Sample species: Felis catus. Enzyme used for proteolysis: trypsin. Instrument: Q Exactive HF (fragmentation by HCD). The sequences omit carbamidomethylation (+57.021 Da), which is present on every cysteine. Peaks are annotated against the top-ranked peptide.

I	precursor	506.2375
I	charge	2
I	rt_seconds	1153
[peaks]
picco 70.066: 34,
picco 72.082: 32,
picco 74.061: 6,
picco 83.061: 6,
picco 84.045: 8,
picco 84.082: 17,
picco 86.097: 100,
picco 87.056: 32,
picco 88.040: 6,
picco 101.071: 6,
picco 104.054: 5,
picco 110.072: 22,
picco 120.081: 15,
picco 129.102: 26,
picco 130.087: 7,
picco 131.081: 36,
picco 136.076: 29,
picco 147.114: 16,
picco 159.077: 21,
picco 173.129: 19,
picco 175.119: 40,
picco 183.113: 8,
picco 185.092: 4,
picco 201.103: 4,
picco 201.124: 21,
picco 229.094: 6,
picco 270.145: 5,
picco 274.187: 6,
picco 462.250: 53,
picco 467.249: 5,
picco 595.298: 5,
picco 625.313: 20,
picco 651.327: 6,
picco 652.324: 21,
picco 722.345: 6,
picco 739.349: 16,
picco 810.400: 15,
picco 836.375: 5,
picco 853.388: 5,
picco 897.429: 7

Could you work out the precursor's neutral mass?
A neutral mass of 1010.460 Da follows from (m/z − 1.00728) × 2.

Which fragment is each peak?
y(1) +R (175.119); y(2) +V (274.187); y(4) +GM (462.250); y(5) +Y (625.313); y(6) +N (739.349); b(2) +AS (159.077); y(7)-NH3 (836.375); a(2) (131.081); imm. V (72.082); imm. N (87.056); imm. M (104.054); imm. Y (136.076)

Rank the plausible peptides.
ASNNYGMVR
P(correct): 0.99

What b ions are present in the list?
b2.

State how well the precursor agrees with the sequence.
+0.1 ppm, based on a calculated m/z of 506.2375.

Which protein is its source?
Contactin-1 (CNTN1, A0ABI7YJX7), residues 116 to 124.